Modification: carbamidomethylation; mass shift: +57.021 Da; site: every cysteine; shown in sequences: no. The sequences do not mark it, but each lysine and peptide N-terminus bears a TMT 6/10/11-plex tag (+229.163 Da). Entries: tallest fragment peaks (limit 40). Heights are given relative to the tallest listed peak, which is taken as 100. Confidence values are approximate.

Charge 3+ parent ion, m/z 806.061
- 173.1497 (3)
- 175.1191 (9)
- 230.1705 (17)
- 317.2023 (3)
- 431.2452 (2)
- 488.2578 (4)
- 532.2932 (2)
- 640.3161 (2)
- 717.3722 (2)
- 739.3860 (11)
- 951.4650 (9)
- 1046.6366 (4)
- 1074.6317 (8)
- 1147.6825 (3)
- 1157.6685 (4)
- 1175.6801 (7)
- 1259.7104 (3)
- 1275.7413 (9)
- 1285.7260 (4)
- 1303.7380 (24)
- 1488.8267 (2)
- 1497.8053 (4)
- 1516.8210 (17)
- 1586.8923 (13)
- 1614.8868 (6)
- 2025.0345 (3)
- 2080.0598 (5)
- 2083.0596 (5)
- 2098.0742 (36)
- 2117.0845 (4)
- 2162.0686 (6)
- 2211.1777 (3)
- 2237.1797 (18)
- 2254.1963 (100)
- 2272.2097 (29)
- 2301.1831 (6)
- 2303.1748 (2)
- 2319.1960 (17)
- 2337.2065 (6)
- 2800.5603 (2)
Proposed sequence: SNTGQKTQPDVM(+15.99)S(+79.97)QNAR 0.99
Mods: oxidation on M12 and phosphorylation on S13
Chemical formula: C89[13C]8H165N28[15N]2O37PS
Share of listed intensity explained: 30%
Backbone bonds with an ion: 10 of 16
Neutral mass: 2415.161 Da
Interpreted peaks:
- 173.1497 (3) "unassigned"
- 175.1191 (9) "y1+"
- 230.1705 (17) "whole tag"
- 317.2023 (3) "b1+"
- 431.2452 (2) "b2+"
- 488.2578 (4) "y4+"
- 532.2932 (2) "b3+"
- 640.3161 (2) "unassigned"
- 717.3722 (2) "b5+"
- 739.3860 (11) "unassigned"
- 951.4650 (9) "unassigned"
- 1046.6366 (4) "a6+"
- 1074.6317 (8) "b6+"
- 1147.6825 (3) "a7+"
- 1157.6685 (4) "b7-H2O+"
- 1175.6801 (7) "b7+"
- 1259.7104 (3) "unassigned"
- 1275.7413 (9) "a8+"
- 1285.7260 (4) "b8-H2O+"
- 1303.7380 (24) "b8+"
- 1488.8267 (2) "unassigned"
- 1497.8053 (4) "b10-H2O+"
- 1516.8210 (17) "unassigned"
- 1586.8923 (13) "a11+"
- 1614.8868 (6) "b11+"
- 2025.0345 (3) "unassigned"
- 2080.0598 (5) "unassigned"
- 2083.0596 (5) "unassigned"
- 2098.0742 (36) "unassigned"
- 2117.0845 (4) "unassigned"
- 2162.0686 (6) "unassigned"
- 2211.1777 (3) "unassigned"
- 2237.1797 (18) "unassigned"
- 2254.1963 (100) "unassigned"
- 2272.2097 (29) "unassigned"
- 2301.1831 (6) "unassigned"
- 2303.1748 (2) "unassigned"
- 2319.1960 (17) "unassigned"
- 2337.2065 (6) "unassigned"
- 2800.5603 (2) "unassigned"

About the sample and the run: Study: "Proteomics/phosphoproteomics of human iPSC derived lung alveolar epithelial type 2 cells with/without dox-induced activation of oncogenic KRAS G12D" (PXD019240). Biological source: Homo sapiens. Recorded for this sample: strain: iPSC line with NKX2-1 GFP and SFTPC tdTomato reporters; material: iPSC-derived alveolar epithelial type 2 cells; genotype: doxycycline-inducible KRAS G12D in AAVS1; extract: phosphopeptide enrichment; tmt mix: doxycycline vs vehicle. Proteins were digested with trypsin. The instrument in this experiment was Q Exactive HF-X. Multiply charged fragments may be listed at their singly charged m/z, since the data were charge-deconvoluted.